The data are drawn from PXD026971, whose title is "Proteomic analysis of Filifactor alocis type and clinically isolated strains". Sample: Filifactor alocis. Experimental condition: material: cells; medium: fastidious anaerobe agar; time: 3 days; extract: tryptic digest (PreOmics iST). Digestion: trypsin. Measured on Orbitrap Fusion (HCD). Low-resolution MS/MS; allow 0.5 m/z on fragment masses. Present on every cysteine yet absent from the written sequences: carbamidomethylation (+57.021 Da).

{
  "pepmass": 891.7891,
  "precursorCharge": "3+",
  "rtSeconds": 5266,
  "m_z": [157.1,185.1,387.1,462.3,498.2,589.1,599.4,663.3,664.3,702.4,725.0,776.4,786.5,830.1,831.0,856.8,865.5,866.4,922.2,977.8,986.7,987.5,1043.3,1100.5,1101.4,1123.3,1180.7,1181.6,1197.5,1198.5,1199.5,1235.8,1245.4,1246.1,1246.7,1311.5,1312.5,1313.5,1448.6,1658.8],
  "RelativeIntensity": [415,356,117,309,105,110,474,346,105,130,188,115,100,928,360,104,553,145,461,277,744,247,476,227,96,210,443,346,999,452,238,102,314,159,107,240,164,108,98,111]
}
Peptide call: ALEDCIELAPLHNPPNLIGISACR
Match confidence: firm
Mods: only the fixed ones
Mass error: +1.5 ppm
Share of listed intensity explained: 79%
From protein: Acetate kinase (ackA, D6GU68)
Species: Filifactor alocis
Residues the ladder does not order: A1-L2, P10-L11, P15-L17, G19-R24
Annotation:
y6	663.3
y7	776.4
y10	1100.5
y11	1197.5
y11^2	599.4
y12	1311.5
y13	1448.6
y13^2	725.0
y15	1658.8
y15^2	830.1
y16^2	865.5
y17^2	922.2
y18^2	986.7
y19^2	1043.3
y20^2	1123.3
y21^2	1180.7
y22^2	1245.4
b2	185.1
b5	589.1
b6	702.4
a2 or y1-18	157.1
y16-17^2 or y16-18^2	856.8
y18-18^2 or y18-17^2	977.8
y6 isotope	664.3
y10 isotope	1101.4
y11 isotope	1198.5
y12 isotope	1312.5